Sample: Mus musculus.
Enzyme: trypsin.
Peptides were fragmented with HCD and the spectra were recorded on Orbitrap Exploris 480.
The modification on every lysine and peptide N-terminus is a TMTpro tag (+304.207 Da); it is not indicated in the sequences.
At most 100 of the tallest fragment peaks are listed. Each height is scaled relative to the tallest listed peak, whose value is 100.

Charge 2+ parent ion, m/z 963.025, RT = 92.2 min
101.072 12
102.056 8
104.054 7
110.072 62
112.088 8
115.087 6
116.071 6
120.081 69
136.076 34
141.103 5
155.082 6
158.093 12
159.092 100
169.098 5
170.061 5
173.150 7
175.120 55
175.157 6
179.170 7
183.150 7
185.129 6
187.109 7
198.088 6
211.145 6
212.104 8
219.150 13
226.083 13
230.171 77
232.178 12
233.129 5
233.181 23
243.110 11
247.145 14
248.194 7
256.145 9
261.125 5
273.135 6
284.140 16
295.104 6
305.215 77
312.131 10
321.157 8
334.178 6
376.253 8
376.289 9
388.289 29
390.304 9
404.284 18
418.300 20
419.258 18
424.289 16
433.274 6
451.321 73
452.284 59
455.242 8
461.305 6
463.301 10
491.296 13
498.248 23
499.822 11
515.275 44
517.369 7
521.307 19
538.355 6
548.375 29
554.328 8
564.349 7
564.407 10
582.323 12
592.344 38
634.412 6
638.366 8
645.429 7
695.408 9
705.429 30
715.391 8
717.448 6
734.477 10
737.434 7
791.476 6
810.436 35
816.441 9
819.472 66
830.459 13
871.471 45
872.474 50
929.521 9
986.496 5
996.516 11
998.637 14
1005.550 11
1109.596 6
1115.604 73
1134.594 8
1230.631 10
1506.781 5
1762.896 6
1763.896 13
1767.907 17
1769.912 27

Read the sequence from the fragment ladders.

The neutral mass calculated from the precursor m/z 963.025 and charge 2+ is 1924.035 Da.

y ions, from the C-terminus, starting at water plus a proton (19.018):
y1 175.120: +156.102 = R
y(n) 515.275: +340.155 = a gap that this step does not resolve
y(n) 715.391: +200.116 = a gap consistent with L/I + S, or T + V
y(n) 816.441: +101.050 = T
y(n) 929.521: +113.080 = L/I
y(n) 1115.604: +186.083 = W
y(n) 1230.631: +115.027 = D
y(n) 1506.781: +276.150 = a gap consistent with L/I + Y
Going from the last y ion to the whole peptide (MH+): 418.26 = N with the terminal +304.21

From the N-terminus, the b series, with one proton (1.007) as its origin:
b1 419.258: +418.251 = N with the terminal +304.21
b2 582.323: +163.065 = Y
b3 695.408: +113.085 = L/I
b4 810.436: +115.028 = D
b5 996.516: +186.080 = W
b6 1109.596: +113.080 = L/I

Result: NYLDWLT[200.116][340.155]R, incomplete where a mass is shown. Each L may be isoleucine.

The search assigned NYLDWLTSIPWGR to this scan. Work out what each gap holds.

200.116 = SI (calculated 200.116)
340.155 = PWG (calculated 340.154)
Peptide mass: 1924.017 Da (calculated).

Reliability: fairly high, 90%
Explained peaks: {"175.120": "y1", "515.275": "y4", "715.391": "y6", "816.441": "y7", "929.521": "y8", "1115.604": "y9", "1230.631": "y10", "1506.781": "y12", "419.258": "b1", "582.323": "b2", "695.408": "b3", "810.436": "b4", "996.516": "b5", "1109.596": "b6", "158.093": "y1-17", "498.248": "y4-17", "554.328": "a2", "112.088": "Imm-R-17", "136.076": "Imm-Y", "159.092": "Imm-W", "305.215": "tag ion"}